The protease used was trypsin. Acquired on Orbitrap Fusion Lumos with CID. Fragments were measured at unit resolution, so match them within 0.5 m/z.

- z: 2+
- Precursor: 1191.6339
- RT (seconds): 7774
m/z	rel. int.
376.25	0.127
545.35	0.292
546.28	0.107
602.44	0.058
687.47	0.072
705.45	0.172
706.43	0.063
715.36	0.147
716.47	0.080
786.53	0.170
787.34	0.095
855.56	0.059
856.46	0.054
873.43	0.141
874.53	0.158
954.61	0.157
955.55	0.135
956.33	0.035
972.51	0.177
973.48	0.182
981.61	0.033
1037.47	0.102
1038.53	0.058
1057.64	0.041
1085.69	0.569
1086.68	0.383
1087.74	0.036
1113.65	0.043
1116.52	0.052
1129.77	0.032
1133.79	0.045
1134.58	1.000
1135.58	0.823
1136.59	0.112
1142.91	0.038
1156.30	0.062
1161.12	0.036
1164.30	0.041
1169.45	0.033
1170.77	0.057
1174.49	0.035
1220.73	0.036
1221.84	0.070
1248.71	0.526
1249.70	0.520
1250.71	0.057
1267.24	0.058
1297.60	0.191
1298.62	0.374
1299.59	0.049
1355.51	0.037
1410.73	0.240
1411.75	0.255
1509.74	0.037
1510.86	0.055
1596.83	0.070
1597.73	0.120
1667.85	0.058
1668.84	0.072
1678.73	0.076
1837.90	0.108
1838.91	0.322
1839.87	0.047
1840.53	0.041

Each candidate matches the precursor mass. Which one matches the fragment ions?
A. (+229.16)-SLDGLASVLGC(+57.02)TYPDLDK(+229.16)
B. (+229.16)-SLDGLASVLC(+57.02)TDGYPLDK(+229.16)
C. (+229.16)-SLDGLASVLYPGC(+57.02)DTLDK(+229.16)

(+229.16)-SLDGLASVLYPGC(+57.02)DTLDK(+229.16) (C).

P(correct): 99%
Peak labels:
y(1) 376.25
b(3) 545.35
b(3) 13C 546.28
b(4) 602.44
y(4) 705.45
y(4) 13C 706.43
b(5) 715.36
b(5) 13C 716.47
b(6) 786.53
b(6) 13C 787.34
b(7)-H2O 855.56
b(7) 873.43
b(8)-H2O 954.61
b(8) 972.51
y(7) 1037.47
y(7) 13C 1038.53
a(9) 1057.64
b(9) 1085.69
b(9) 13C 1086.68
y(8)-H2O 1116.52
y(8) 1134.58
y(8) 13C 1135.58
a(10) 1220.73
b(10) 1248.71
b(10) 13C 1249.70
y(9) 1297.60
y(10) 1410.73
y(10) 13C 1411.75
y(11) 1509.74
y(12) 1596.83
y(13) 1667.85
y(13) 13C 1668.84
y(15) 1837.90